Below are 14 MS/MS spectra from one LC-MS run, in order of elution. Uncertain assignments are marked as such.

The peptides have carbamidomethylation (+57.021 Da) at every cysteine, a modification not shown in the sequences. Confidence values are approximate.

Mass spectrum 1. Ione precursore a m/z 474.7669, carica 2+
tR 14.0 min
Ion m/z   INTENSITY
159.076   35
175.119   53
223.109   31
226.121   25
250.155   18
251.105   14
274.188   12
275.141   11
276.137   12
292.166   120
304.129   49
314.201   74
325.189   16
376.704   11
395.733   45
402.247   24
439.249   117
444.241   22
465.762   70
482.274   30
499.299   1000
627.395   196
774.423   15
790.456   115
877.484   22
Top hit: ASYKPQVR (very high)
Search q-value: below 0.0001
Labelled peaks: y1 +R at 175.119, y2 +V at 274.188, y3 +Q at 402.247, y4 +P at 499.299, y4(2+) at 250.155, y5 +K at 627.395, y5(2+) at 314.201, y6 +Y at 790.456, y6(2+) at 395.733, y7 +S at 877.484, y7(2+) at 439.249, b2 +AS at 159.076, b7 at 774.423, y4-NH3 at 482.274, b3-H2O at 304.129, prec-H2O(2+) at 465.762, SY-CO internal at 223.109, PQ internal at 226.121, SY internal at 251.105, YK internal at 292.166, PQV internal at 325.189

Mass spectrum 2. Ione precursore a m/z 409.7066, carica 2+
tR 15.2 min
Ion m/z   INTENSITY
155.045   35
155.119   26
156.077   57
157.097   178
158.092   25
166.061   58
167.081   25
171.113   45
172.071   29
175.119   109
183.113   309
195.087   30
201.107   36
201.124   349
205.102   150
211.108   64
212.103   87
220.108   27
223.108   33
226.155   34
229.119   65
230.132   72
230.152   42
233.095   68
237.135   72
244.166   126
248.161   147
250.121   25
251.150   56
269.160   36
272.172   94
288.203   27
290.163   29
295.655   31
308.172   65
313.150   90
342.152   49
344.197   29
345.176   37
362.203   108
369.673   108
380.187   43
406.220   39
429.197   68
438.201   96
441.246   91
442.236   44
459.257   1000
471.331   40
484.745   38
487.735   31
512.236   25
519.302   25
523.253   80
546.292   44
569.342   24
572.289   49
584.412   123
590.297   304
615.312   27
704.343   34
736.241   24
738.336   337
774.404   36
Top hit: EVMPNTK (very high)
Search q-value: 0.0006
Labelled peaks: y2 +TK at 248.161, y3 +N at 362.203, y4 +P at 459.257, y4(2+) at 230.132, y5 +M at 590.297, y5(2+) at 295.655, b2 +EV at 229.119, y2-H2O at 230.152, y3-H2O at 344.197, y3-NH3 at 345.176, y4-H2O at 441.246, y5-H2O at 572.289, b2-H2O at 211.108, b3-H2O at 342.152, a2 at 201.124, PN internal at 212.103, PNT internal at 313.150

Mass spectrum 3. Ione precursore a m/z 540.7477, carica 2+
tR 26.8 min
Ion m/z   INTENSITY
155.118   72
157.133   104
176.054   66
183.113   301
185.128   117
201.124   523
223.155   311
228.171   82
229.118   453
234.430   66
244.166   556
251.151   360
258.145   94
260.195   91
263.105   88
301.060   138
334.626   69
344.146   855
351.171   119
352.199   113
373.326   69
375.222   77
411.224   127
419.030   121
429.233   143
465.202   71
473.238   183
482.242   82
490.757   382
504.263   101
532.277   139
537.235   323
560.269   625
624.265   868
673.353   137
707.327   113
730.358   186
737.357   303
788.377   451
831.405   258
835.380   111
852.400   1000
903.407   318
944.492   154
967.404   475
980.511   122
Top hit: LDDISGEGM(+15.99)K (very high)
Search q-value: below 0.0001
Labelled peaks: y3 +GM(+15.99)K at 351.171, y5 +GE at 537.235, y6 +S at 624.265, y7 +I at 737.357, y9 +DD at 967.404, b2 +LD at 229.118, b3 +D at 344.146, y5-CH4SO at 473.238, y6-CH4SO at 560.269, y7-CH4SO at 673.353, y8-CH4SO at 788.377, y9-CH4SO at 903.407, a2 at 201.124, ISG internal at 258.145
Likely co-fragmented peptide: HLTPEEVEK, charge 2, m/z 541.28; its peaks: b2 at 251.151, b3 at 352.199, y3 at 375.222, y4 at 504.263, y6 at 730.358, y7 at 831.405, y8 at 944.492

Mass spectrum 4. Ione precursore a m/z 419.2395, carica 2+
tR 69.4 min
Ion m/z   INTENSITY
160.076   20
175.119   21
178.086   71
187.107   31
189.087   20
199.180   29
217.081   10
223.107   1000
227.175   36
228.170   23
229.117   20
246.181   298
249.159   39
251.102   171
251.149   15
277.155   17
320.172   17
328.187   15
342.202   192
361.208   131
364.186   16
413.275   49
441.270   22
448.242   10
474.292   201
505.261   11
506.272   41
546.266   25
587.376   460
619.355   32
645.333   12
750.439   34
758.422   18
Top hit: SYILDVK (very high)
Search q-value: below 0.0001
Labelled peaks: y2 +VK at 246.181, y3 +D at 361.208, y4 +L at 474.292, y5 +I at 587.376, y6 +Y at 750.439, b2 +SY at 251.102, b3 +I at 364.186, y2-H2O at 228.170, a2 at 223.107, IL-CO internal at 199.180, IL internal at 227.175, LD internal at 229.117, YI-CO internal at 249.159, YI internal at 277.155, LDV internal at 328.187, ILD internal at 342.202, ILDV internal at 441.270

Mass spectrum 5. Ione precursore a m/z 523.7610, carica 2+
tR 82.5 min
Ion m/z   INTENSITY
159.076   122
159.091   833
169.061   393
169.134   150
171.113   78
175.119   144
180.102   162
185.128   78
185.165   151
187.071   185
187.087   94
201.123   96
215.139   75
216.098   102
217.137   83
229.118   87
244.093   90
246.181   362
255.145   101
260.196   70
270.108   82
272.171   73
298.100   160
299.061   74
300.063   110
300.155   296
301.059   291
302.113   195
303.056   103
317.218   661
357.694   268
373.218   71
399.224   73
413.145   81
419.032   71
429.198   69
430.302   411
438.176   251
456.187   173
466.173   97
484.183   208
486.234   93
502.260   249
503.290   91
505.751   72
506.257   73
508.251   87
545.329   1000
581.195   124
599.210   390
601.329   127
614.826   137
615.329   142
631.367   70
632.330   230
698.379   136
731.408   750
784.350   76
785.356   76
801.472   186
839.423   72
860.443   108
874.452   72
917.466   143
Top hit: EGEWDIAVK (very high)
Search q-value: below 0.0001
Labelled peaks: y2 +VK at 246.181, y3 +A at 317.218, y4 +I at 430.302, y5 +D at 545.329, y6 +W at 731.408, y7 +E at 860.443, y8 +G at 917.466, b2 +EG at 187.071, y6-NH3(2+) at 357.694, b2-H2O at 169.061, b3-H2O at 298.100, b4-H2O at 484.183, b5-H2O at 599.210, a2 at 159.076, AV internal at 171.113, IA internal at 185.128, DI-CO internal at 201.123, DI internal at 229.118, DIA internal at 300.155, WD internal at 302.113, DIAV internal at 399.224, WDIA internal at 486.234, imm W at 159.091

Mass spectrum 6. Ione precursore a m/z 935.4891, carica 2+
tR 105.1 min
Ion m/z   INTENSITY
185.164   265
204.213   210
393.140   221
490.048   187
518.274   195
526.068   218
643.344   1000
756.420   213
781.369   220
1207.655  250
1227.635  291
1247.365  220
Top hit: VIYDATHSVQLPGGLGDK (low)
Labelled peaks: y7 at 643.344, y8 +L at 756.420, y12 at 1207.655, b11 at 1227.635, a2 at 185.164

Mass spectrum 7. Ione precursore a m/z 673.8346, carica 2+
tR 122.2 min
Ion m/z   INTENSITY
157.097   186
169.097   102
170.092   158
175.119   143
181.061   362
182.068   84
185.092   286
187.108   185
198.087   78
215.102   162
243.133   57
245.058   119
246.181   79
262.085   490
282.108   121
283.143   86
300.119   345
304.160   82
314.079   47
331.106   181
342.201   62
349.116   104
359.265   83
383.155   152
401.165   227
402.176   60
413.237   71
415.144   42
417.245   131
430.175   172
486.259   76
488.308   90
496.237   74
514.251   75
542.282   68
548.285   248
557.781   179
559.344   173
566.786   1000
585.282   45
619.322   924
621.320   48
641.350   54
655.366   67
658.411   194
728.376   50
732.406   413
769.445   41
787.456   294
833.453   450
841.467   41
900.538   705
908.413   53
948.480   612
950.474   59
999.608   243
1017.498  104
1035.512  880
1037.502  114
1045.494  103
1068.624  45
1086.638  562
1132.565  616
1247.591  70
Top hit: VDPSDTIAMLER (very high)
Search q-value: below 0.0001
Labelled peaks: y1 +R at 175.119, y2 +E at 304.160, y3 +L at 417.245, y4 +M at 548.285, y5 +A at 619.322, y6 +I at 732.406, y7 +T at 833.453, y8 +D at 948.480, y9 +S at 1035.512, y10 +P at 1132.565, y10(2+) at 566.786, y11 +D at 1247.591, b2 +VD at 215.102, y9-H2O at 1017.498, y10-H2O(2+) at 557.781, a2 at 187.108, PS-CO internal at 157.097, PS internal at 185.092, LE internal at 243.133, DPS-H2O internal at 282.108, DPS internal at 300.119, PSDT internal at 401.165, DPSD internal at 415.144, PSDTI internal at 514.251
Likely co-fragmented peptide: NM(+15.99)SVLEVAELVK, charge 2, m/z 674.36; its peaks: y2 at 246.181, b2 at 262.085, b3 at 349.116, y3 at 359.265, y4 at 488.308, y5 at 559.344, y6 at 658.411, y7 at 787.456, y8 at 900.538, y9 at 999.608, y10 at 1086.638

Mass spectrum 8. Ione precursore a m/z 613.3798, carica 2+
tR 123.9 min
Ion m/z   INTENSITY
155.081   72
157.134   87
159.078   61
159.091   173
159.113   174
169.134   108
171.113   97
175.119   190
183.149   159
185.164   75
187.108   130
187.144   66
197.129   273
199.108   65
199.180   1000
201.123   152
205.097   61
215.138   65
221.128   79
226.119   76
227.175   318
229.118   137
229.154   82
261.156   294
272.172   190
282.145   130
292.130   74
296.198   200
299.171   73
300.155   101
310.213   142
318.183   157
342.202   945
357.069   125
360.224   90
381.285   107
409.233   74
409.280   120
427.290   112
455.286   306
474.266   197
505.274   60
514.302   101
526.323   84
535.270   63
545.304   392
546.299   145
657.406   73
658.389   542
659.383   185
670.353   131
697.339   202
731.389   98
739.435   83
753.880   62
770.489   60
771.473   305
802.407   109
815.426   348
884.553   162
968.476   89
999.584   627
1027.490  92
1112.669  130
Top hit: IIDLLIANVNK (very high)
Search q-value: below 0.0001
Labelled peaks: y2 +NK at 261.156, y3 +V at 360.224, y4 +N at 474.266, y5 +A at 545.304, y6 +I at 658.389, y7 +L at 771.473, y8 +L at 884.553, y9 +D at 999.584, y10 +I at 1112.669, b2 +II at 227.175, b3 +D at 342.202, b4 +L at 455.286, a2 at 199.180, a4 at 427.290, ID-CO internal at 201.123, ID internal at 229.118, IAN internal at 299.171

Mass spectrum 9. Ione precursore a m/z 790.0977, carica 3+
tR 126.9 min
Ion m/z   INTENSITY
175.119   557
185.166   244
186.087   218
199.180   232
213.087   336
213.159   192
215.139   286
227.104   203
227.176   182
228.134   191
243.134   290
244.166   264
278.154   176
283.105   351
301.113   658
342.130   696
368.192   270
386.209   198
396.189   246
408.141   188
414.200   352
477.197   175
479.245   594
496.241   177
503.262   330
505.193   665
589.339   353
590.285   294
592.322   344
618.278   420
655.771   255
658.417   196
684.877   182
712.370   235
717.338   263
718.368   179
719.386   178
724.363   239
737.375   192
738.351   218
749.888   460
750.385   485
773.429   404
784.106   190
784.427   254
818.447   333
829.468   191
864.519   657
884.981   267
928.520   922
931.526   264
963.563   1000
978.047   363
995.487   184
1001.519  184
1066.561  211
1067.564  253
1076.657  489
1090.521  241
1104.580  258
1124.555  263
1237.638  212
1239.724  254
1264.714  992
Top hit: EGNLVAQAAHIPVHLGSMPLSVK (high)
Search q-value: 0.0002
Labelled peaks: y8 at 818.447, y9 +L at 931.526, y12 +PVH at 1264.714, y18(2+) at 928.520, y19(2+) +V at 978.047, b3 +EGN at 301.113, b4 +L at 414.200, b7 +VAQ at 712.370, b11 at 1104.580, b14(2+) +PVH at 719.386, y4-NH3(2+) at 215.139, b3-H2O at 283.105, b4-H2O at 396.189, b5-NH3 at 496.241, b12-H2O(2+) at 592.322, prec-H2O(3+) at 784.106, prec-NH3(3+) at 784.427

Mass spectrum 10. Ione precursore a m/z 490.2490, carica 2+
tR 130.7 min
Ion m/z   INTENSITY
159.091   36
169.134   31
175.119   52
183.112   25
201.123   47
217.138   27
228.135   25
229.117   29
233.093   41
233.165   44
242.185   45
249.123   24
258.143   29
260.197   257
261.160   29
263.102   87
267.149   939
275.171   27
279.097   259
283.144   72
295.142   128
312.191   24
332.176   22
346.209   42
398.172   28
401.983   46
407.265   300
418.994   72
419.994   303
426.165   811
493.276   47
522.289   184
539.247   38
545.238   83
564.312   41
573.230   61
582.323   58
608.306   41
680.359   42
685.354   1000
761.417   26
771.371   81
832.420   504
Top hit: FFYDFLK (very high)
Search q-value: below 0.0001
Labelled peaks: y2 +LK at 260.197, y3 +F at 407.265, y4 +D at 522.289, y5 +Y at 685.354, y6 +F at 832.420, b2 +FF at 295.142, b4 +YD at 573.230, y2-H2O at 242.185, a2 at 267.149, a4 at 545.238, FL-CO internal at 233.165, FL internal at 261.160, DF internal at 263.102, YD internal at 279.097, FYD internal at 426.165, YDFL internal at 539.247

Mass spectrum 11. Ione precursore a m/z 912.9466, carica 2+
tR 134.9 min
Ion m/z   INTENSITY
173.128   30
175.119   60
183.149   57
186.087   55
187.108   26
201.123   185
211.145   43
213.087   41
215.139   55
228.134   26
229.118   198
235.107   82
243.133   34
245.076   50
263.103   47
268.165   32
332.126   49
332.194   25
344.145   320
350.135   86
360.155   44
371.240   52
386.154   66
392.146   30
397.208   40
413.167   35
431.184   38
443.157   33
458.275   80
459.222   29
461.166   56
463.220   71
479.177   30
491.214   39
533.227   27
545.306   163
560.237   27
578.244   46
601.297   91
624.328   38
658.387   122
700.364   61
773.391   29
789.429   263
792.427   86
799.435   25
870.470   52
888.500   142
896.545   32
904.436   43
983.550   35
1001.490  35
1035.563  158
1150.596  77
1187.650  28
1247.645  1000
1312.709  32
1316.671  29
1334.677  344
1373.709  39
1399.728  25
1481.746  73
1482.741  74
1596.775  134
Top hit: VEDFSPDFVMLSSPVR (very high)
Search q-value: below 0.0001
Labelled peaks: y1 +R at 175.119, y3 +PV at 371.240, y4 +S at 458.275, y5 +S at 545.306, y6 +L at 658.387, y7 +M at 789.429, y8 +V at 888.500, y9 +F at 1035.563, y10 +D at 1150.596, y11 +P at 1247.645, y11(2+) at 624.328, y12 +S at 1334.677, y13 +F at 1481.746, y14 +D at 1596.775, b2 +VE at 229.118, b3 +D at 344.145, b4 +F at 491.214, b5 +S at 578.244, y12-H2O at 1316.671, b5-H2O at 560.237, a2 at 201.123, a4 at 463.220, prec-NH3(2+) at 904.436, PD internal at 213.087, FS internal at 235.107, ED internal at 245.076, DF internal at 263.103, DFS-H2O internal at 332.126, DFS internal at 350.135, PDF internal at 360.155, EDF internal at 392.146, PDFV internal at 459.222, EDFS internal at 479.177, y13 M+1 at 1482.741

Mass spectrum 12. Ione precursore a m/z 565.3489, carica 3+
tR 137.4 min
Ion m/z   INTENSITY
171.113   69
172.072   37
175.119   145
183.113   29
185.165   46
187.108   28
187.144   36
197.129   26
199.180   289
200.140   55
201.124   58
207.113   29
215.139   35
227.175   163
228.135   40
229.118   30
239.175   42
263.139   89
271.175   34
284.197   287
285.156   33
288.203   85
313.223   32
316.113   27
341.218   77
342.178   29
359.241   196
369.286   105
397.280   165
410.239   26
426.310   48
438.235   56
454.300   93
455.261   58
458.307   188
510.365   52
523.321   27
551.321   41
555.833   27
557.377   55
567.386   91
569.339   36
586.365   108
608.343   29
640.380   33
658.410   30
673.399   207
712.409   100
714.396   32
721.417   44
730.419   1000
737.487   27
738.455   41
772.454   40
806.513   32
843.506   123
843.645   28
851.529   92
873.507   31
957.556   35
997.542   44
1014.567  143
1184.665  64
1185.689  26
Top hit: ILGIIGLGNIGSQVAIR (very high)
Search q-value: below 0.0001
Labelled peaks: y1 +R at 175.119, y2 +I at 288.203, y3 +A at 359.241, y4 +V at 458.307, y5 +Q at 586.365, y6 +S at 673.399, y7 +G at 730.419, y8 +I at 843.506, y9 +N at 957.556, y10 +G at 1014.567, y12 +GL at 1184.665, b2 +IL at 227.175, b3 +G at 284.197, b4 +I at 397.280, b5 +I at 510.365, b6 +G at 567.386, b8 +LG at 737.487, b9 +N at 851.529, y2-NH3 at 271.175, y5-NH3 at 569.339, y7-H2O at 712.409, y10-NH3 at 997.542, y13-H2O(2+) at 640.380, a2 at 199.180, a4 at 369.286, LG internal at 171.113, GN internal at 172.072, NI-CO internal at 200.140, NI internal at 228.135, LGN internal at 285.156, GIIG internal at 341.218, GLGN internal at 342.178

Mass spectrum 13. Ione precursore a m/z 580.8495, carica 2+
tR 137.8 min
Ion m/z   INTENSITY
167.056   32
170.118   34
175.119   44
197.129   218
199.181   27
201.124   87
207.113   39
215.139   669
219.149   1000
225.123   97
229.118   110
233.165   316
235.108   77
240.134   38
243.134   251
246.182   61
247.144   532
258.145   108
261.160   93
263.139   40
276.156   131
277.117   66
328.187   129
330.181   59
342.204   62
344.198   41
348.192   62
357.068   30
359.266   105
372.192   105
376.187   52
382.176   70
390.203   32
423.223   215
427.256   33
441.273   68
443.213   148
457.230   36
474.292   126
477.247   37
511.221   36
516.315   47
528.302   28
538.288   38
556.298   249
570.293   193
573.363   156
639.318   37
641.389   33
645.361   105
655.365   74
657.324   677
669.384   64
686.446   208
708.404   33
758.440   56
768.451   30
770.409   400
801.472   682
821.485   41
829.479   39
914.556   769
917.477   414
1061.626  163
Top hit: VFIDIVDLVK (very high)
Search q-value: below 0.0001
Labelled peaks: y2 +VK at 246.182, y3 +L at 359.266, y4 +D at 474.292, y5 +V at 573.363, y6 +I at 686.446, y7 +D at 801.472, y8 +I at 914.556, y9 +F at 1061.626, b2 +VF at 247.144, a2 at 219.149, DIV internal at 328.187, IDI internal at 342.204, FID internal at 376.187, VDLV internal at 427.256, IDIV internal at 441.273, DIVD internal at 443.213
Likely co-fragmented peptide: ELFLSFFEK, charge 2, m/z 580.31; its peaks: b2 at 243.134, y2 at 276.156, b3 at 390.203, y3 at 423.223, y4 at 570.293, y5 at 657.324, y6 at 770.409, y7 at 917.477

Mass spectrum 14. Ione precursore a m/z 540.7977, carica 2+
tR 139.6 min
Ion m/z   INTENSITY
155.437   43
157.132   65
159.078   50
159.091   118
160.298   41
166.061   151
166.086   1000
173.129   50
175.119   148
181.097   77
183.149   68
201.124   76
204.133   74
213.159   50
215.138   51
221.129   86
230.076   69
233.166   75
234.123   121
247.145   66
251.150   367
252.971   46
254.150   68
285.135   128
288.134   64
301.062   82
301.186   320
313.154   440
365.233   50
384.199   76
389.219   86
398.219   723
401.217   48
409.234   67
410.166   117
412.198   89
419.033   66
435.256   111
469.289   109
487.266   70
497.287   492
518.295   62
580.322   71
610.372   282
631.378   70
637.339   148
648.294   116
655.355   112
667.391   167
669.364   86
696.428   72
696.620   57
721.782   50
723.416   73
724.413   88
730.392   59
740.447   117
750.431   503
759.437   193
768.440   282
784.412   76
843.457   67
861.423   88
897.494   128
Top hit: IHFVLGTFF (very high)
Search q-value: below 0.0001
Labelled peaks: y1 +F at 166.086, y2 +F at 313.154, b2 +IH at 251.150, b3 +F at 398.219, b4 +V at 497.287, b5 +L at 610.372, b6 +G at 667.391, b7 +T at 768.440, b7-H2O at 750.431, b8-H2O at 897.494, a4 at 469.289, a7 at 740.447, VL internal at 213.159, FV internal at 247.145, HF internal at 285.135

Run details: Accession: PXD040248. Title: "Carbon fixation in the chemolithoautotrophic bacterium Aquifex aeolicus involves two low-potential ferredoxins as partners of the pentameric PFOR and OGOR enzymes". Source species: Aquifex aeolicus. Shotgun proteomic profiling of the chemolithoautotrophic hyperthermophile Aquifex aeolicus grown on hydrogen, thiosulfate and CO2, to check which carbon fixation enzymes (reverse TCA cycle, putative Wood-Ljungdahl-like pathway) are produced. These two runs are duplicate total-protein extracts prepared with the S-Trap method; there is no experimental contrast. The sample: strain: VF5; material: cells; medium: SME mineral medium with thiosulfate under H2/CO2; time: late exponential phase; extract: total protein extract (5% SDS), S-Trap digestion. enzyme=trypsin. Which instrument and fragmentation? Q Exactive and HCD.